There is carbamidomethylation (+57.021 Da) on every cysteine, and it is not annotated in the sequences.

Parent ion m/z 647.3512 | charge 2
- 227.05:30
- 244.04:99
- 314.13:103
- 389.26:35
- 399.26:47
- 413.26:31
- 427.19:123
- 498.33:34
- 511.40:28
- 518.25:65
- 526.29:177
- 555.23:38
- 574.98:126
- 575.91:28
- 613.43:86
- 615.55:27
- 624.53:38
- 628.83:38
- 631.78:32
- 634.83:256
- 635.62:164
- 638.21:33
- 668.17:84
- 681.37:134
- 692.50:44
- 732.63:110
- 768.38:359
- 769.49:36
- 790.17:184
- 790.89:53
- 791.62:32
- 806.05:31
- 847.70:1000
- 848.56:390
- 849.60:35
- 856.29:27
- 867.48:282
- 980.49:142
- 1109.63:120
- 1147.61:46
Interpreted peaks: 389.26 (y3 +LEK); 518.25 (y4 +E); 681.37 (y5 +Y); 768.38 (y6 +S); 867.48 (y7 +V); 980.49 (y8 +I); 1109.63 (y9 +E); 555.23 (y9 2+); 314.13 (b3 +ALE); 427.19 (b4 +I); 526.29 (b5 +V); 613.43 (b6 +S); 1147.61 (b10); 399.26 (a4); 498.33 (a5); 769.49 (y6 isotope)
Candidates:
* ALEIVSYELEK (confidence 0.99)
Intensity explained: 38%; Bond coverage: 8 of 10; From protein: Uncharacterized protein (Tb11.55.0016, Q386Z1); Neutral mass: 1292.688 Da; Order not shown by the fragments: A1-L2, L9-E10

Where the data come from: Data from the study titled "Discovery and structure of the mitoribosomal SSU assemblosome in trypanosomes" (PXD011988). Species: Trypanosoma brucei brucei TREU927. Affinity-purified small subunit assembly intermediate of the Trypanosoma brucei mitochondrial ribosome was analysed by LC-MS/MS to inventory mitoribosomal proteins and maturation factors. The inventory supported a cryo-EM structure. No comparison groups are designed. Sample conditions: strain: TREU927; material: affinity-purified mitoribosomal small subunit assembly intermediate. The proteins were cleaved with trypsin. Mass spectrometer: LTQ Orbitrap Elite. Fragment masses are of low resolution, good to about 0.5 m/z.